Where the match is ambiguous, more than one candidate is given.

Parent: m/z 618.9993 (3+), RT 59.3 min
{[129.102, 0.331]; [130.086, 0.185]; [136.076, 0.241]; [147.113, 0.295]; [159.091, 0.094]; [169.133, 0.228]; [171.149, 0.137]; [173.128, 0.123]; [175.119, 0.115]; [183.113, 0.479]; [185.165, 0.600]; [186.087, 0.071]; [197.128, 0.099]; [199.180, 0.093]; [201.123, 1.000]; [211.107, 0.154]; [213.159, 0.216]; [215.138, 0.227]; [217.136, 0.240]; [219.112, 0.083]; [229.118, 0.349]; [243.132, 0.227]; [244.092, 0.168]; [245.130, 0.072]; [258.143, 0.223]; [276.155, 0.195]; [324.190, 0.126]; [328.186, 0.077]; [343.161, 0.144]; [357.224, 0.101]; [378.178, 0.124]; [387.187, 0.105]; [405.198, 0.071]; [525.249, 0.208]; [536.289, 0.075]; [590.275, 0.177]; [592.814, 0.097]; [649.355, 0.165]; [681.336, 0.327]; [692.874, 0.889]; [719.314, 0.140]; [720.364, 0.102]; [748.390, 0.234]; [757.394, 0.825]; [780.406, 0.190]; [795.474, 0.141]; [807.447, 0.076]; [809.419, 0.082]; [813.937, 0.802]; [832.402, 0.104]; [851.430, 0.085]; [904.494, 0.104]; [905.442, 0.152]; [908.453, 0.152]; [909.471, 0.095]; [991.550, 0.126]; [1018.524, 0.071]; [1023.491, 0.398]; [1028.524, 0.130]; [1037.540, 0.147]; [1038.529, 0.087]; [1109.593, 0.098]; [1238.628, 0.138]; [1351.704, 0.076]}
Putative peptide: EVLESLRPVIEANEEK
Certainty: very high, 99%
Formula: C80H135N21O29 | Calculated mass: 1853.9735 Da | Precursor mass error: +1.4 ppm | Share of listed intensity explained: 57% | Bonds covered: 12 of 15 | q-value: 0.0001 | Order not fixed by the main ion series: E1-V2, P8-V9, A12-N13
Interpreted peaks: y_1 +K 147.113, y_2 +E 276.155, y_3 +E 405.198, y_5 +AN 590.275, y_6 +E 719.314, y_7 +I 832.402, y_9 +PV 1028.524, y_10++ +R 592.814, y_11++ +L 649.355, y_12++ +S 692.874, y_13++ +E 757.394, y_14++ +L 813.937, b_2 +EV 229.118, y_1-H2O 129.102, y_1-NH3 130.086, y_2-H2O 258.143, y_3-H2O 387.187, y_13-H2O++ 748.390, b_2-H2O 211.107, b_3-H2O 324.190, a_2 201.123, int(PV-CO) 169.133, int(AN) 186.087, int(PV) 197.128, int(LE-CO) 215.138, int(LE) 243.132, int(NE) 244.092, int(SLR) 357.224
Probable co-eluting peptide: VLDGAVGVFC[+57.0215]AK/2 at m/z 618.33, with b_2 213.159, b_3 328.186, y_3 378.178, y_4 525.249, y_6 681.336, y_7 780.406, y_10 1023.491

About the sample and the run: Digested with trypsin. Recorded on Q Exactive HF.